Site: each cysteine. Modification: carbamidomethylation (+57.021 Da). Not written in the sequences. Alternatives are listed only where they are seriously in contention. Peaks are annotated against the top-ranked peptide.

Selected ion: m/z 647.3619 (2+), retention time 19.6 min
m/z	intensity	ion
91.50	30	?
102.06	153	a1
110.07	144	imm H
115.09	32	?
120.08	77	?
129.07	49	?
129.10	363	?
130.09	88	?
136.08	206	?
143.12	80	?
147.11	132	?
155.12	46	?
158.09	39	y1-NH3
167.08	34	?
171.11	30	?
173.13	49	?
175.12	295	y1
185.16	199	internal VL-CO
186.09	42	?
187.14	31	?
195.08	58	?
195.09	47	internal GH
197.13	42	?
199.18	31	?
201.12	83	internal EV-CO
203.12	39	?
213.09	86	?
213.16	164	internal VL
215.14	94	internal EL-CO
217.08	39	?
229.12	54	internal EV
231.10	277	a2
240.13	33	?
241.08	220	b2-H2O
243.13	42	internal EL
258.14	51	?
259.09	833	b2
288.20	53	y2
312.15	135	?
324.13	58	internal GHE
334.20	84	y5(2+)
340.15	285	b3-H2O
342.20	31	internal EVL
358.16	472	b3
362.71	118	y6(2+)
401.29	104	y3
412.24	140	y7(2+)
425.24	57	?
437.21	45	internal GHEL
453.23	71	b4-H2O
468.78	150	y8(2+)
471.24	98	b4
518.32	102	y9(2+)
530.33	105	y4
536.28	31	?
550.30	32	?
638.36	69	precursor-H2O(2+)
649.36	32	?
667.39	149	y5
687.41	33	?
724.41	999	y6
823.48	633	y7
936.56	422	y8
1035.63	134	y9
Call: EEVLVGHELLR
Match probability: 0.99
Could also be: none close
Modified residues: none
Molecular formula: C57H96N16O18
Theoretical neutral mass: 1292.7089 Da
Share of listed intensity explained: 78%
Backbone bonds with an ion: 9 of 10
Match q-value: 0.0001
Taxon: Acetivibrio thermocellus
Measured neutral mass: 1292.709 Da
Residues whose order the peaks leave open: none

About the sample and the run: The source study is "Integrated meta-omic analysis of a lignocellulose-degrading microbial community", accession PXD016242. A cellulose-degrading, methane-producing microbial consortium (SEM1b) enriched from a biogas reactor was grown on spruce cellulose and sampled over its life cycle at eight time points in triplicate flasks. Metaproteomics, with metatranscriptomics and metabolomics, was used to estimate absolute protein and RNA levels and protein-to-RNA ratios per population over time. Recorded for this sample: organism: SEM1b microbial consortium (Ruminiclostridium thermocellum, Coprothermobacter proteolyticus, Methanothermobacter thermautotrophicus and others); material: cells from culture; medium: spruce cellulose medium; time: 13 h. Digestion: trypsin. Precursors were fragmented using HCD; instrument: Q Exactive.